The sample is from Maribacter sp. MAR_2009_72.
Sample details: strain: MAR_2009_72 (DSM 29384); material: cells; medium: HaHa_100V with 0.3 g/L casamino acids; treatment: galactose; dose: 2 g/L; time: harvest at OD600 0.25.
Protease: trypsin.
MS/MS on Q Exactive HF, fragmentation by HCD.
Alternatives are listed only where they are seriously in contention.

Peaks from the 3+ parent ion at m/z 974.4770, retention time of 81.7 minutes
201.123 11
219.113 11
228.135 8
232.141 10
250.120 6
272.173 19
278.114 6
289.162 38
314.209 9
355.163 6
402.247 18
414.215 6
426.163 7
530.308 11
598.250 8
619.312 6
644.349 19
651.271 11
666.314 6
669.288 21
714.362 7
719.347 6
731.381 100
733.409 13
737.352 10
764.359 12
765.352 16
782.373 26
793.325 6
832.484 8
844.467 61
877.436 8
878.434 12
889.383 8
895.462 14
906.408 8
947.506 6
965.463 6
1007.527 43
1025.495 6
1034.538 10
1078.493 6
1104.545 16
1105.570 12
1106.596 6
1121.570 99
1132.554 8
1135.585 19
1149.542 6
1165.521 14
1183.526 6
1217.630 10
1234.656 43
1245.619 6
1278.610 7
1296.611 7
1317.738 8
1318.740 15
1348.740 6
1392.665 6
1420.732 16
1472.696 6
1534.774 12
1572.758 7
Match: AFYDTALINGTGYNWLNYISNQIGGR
Estimated confidence: very strong
PTMs: none
Calculated mass: 2920.4144 Da
Intensity explained: 65%
Order not shown by the fragments: A1-F2, Y3-T5, N9-Y13, G25-R26
Annotated peaks: internal IS (201.123), b2 (219.113), internal IN (228.135), y2 (232.141), internal YN-CO (250.120), internal YN (278.114), y3 (289.162), y4 (402.247), internal NWL (414.215), y5 (530.308), b5 (598.250), y6 (644.349), b6 (669.288), y7 (731.381), b7-H2O (764.359), b7 (782.373), y8 (844.467), b8 (895.462), y9 (1007.527), y10-NH3 (1104.545), y10 (1121.570), y11-NH3 (1217.630), y11 (1234.656), y12 (1420.732), y13 (1534.774)